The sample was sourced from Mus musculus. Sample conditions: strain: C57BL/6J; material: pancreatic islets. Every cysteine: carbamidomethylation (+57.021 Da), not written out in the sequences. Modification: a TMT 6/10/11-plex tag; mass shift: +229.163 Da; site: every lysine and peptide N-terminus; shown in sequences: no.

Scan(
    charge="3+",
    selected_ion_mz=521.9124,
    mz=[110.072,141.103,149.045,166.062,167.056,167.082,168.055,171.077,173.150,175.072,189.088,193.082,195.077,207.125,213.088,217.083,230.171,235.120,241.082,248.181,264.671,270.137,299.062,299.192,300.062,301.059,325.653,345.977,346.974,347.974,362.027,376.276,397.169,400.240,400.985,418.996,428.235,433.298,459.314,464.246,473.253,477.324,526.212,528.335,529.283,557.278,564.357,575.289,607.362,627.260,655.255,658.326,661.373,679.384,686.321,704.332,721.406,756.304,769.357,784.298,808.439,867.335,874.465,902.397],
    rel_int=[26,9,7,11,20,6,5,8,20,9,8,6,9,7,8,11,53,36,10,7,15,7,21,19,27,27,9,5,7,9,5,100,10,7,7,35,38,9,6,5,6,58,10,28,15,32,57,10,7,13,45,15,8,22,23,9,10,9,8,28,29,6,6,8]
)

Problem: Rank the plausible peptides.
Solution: S[+79.9663]Q[+0.9840]EETDSTK
Confidence in the match: 99%

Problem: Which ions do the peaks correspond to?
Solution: 376.276 (y1), 477.324 (y2), 564.357 (y3), 230.171 (tag ion), 655.255 (b3), 428.235 (b2-H3PO4), 557.278 (b3-H3PO4), 784.298 (b4), 686.321 (b4-H3PO4), 679.384 (y4), 627.260 (a3), 217.083 (int(TD)), 526.212 (b2), 397.169 (b1), 756.304 (a4), 171.077 (int(ST-H2O)), 661.373 (y4-H2O), 902.397 (b6-H3PO4), 189.088 (int(ST)), 867.335 (b5-H2O), 459.314 (y2-H2O)

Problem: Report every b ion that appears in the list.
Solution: b1, b2, b3 and b4.

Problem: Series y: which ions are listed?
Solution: y1, y2, y3 and y4.

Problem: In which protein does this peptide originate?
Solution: Secretogranin-3 (Scg3, P47867), residues 365 to 373.